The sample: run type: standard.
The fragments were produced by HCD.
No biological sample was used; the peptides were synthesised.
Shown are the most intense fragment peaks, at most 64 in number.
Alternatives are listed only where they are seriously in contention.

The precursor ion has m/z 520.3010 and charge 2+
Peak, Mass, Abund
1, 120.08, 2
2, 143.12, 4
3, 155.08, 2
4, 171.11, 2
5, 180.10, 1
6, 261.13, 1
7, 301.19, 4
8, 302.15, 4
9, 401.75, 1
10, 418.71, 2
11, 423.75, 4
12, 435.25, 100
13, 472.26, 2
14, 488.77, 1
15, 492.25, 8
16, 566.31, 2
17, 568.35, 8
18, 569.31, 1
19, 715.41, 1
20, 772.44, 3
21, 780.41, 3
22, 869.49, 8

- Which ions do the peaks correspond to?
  [(301.19, "y3"), (568.35, "y6"), (715.41, "y7"), (772.44, "y8"), (869.49, "y9"), (435.25, "y9 2+"), (171.11, "b2"), (472.26, "b5"), (569.31, "b6"), (143.12, "a2"), (155.08, "internal PG"), (302.15, "internal PGF"), (120.08, "immonium F")]

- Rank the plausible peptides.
  GLPGFPGLPGK
Confidence: confident, 99%